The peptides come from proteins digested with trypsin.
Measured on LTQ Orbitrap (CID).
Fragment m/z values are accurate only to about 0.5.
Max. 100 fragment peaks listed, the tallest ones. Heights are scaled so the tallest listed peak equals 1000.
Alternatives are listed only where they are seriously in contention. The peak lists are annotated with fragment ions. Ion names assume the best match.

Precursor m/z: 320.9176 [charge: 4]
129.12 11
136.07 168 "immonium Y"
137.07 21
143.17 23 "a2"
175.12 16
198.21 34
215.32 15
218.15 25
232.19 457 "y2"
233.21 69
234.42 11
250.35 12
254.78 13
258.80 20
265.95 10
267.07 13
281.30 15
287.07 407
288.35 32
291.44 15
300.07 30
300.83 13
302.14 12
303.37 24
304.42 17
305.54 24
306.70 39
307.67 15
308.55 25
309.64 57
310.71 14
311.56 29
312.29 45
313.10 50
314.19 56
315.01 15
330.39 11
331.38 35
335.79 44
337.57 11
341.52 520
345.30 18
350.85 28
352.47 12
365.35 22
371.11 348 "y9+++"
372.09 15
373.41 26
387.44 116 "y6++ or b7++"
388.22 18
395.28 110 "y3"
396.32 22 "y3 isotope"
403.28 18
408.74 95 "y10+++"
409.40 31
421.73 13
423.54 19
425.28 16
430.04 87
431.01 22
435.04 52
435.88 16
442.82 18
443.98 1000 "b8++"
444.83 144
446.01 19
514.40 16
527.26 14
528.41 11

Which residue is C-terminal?
It is arginine (R).

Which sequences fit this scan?
GLHEAHQLYGR
Est. probability: 99%

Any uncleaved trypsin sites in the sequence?
The peptide contains none.

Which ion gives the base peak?
For m/z 443.98, the assignment is b8++: the first 8 residues (GLHEAHQL), charge 2+.